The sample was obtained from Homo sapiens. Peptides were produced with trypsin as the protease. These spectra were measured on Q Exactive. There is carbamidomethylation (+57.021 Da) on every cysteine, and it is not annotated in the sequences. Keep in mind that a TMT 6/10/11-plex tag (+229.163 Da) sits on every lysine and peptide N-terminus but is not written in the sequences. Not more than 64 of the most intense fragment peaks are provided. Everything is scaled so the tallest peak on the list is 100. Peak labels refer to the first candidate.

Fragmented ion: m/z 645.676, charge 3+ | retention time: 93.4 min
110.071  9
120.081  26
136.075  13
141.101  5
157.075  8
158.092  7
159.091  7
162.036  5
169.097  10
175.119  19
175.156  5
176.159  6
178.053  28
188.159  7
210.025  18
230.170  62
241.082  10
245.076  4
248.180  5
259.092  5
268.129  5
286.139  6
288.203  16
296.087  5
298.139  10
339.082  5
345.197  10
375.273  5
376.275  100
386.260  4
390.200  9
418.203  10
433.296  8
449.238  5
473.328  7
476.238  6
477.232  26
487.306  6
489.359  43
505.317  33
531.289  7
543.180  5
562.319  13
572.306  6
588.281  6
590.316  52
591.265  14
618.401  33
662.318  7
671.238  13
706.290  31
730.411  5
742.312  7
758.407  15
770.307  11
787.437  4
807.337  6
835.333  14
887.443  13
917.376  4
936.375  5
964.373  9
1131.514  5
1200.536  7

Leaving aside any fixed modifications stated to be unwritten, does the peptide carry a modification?
The answer is no.

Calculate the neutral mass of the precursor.
Evaluating 3 × (m/z − 1.00728) gives 1934.006 Da.

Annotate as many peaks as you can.
y1 376.275
y2 505.317
y3 618.401
b1 390.200
b2 477.232
b3 590.316
b5 758.407
b6 887.443
b8 1131.514
y2-H2O 487.306
b3-H2O 572.306
b9-H2O 1200.536
a2 449.238
a3 562.319
a5 730.411
int. PAE 298.139
whole tag 230.170

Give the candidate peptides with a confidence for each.
CSLPAEEDSVLEK - near certain, 99%

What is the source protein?
Microtubule-associated protein 4 (MAP4, P27816), residues 635 to 647.

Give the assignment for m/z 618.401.
The peak at m/z 618.401 belongs to y3, i.e. the last 3 residues (LEK), charge 1+.

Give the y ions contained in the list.
y1, y2 and y3.